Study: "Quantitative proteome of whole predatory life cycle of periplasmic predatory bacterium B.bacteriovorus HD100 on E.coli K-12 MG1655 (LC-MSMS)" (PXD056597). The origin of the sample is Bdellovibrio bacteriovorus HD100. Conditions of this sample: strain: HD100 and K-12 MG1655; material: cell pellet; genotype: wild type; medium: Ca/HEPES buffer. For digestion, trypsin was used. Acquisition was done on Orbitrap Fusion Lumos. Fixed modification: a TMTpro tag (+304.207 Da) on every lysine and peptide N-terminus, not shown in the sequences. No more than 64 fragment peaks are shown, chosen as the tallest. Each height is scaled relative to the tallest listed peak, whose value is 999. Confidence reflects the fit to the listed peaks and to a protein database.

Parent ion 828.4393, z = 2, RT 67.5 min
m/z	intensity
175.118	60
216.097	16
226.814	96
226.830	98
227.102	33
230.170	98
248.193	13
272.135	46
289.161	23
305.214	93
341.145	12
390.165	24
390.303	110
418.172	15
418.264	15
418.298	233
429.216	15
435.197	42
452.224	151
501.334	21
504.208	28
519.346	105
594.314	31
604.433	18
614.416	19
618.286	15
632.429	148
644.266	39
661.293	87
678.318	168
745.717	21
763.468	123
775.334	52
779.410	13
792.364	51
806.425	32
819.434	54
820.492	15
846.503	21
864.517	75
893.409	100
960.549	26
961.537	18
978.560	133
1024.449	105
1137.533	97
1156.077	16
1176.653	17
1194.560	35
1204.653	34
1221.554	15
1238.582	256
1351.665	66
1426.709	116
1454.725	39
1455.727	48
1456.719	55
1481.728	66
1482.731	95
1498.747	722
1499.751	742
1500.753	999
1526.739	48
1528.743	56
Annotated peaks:
mz,ion
175.12,y1
289.16,y2
452.22,y3
678.32,y5
792.36,y6
893.41,y7
1024.45,y8
1137.53,y9
1238.58,y10
418.30,b1
519.35,b2
632.43,b3
763.47,b4
864.52,b5
978.56,b6
1204.65,b8
272.14,y2-NH3
435.20,y3-NH3
661.29,y5-NH3
775.33,y6-NH3
1221.55,y10-NH3
501.33,b2-H2O
614.42,b3-H2O
846.50,b5-H2O
960.55,b6-H2O
961.54,b6-NH3
390.30,a1
604.43,a3
1176.65,a8
819.43,parent-H2O²⁺
341.15,int NPE
390.17,int PEY
504.21,int NPEY
305.21,tag ion
Possible identities:
1) LTLMTNPEYNR (99%)
Modified residues: only the fixed ones
Calculated monoisotopic mass: 1654.8673 Da
Precursor mass error: -2.0 ppm
Backbone bonds with an ion: 9 of 10
From protein: EcxA zinc-binding domain-containing protein (Bd3137, Q6MIL8)
Observed mass: 1654.864 Da
Order not shown by the fragments: P7-E8